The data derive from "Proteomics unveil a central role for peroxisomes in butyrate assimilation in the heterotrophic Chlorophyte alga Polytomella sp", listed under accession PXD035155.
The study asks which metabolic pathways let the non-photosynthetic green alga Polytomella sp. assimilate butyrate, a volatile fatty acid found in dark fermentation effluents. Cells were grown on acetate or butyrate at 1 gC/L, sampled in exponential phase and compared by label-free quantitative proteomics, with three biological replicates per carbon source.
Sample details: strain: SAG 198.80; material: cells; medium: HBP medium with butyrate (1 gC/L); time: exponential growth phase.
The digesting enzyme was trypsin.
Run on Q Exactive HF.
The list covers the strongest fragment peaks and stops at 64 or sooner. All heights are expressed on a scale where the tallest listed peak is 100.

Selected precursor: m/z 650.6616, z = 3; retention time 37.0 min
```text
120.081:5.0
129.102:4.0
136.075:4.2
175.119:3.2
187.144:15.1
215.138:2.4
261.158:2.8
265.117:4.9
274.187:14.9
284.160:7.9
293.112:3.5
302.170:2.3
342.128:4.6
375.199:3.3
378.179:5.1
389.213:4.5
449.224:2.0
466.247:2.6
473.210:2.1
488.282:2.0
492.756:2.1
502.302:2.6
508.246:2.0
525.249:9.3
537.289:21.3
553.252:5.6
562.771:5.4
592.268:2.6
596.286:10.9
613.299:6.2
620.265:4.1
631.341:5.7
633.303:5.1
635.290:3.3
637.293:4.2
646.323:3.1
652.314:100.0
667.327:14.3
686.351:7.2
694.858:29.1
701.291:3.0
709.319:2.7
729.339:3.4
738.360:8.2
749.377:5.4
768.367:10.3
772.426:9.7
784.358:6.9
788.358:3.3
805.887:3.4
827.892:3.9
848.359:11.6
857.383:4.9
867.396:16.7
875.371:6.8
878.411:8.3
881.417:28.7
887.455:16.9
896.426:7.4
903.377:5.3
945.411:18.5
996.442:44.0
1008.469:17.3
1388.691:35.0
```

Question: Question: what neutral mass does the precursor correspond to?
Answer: From (m/z − 1.00728) × 3 we get 1948.963 Da.

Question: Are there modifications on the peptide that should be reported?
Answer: Yes, namely carbamidomethylation on C15.

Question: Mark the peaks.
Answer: [(378.179, "y3"), (525.249, "y4"), (596.286, "y5"), (667.327, "y6"), (738.360, "y7"), (867.396, "y8"), (996.442, "y9"), (562.771, "y10++"), (613.299, "y11++"), (768.367, "y13++"), (302.170, "b3"), (129.102, "y1-H2O"), (284.160, "b3-H2O"), (120.081, "imm F"), (136.075, "imm Y")]

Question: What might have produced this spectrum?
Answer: STLLFYTKEEAAAFC(cam)AK
Confidence: 0.99
Other contenders: none

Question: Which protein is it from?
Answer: NADH dehydrogenase [ubiquinone] iron-sulfur protein 4, mitochondrial (PPAR00522_LOCUS16427, A0A7S0VGQ2, Polytomella parva), residues 123 to 139.

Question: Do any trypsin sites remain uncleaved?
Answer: The sequence shows 1: after K8.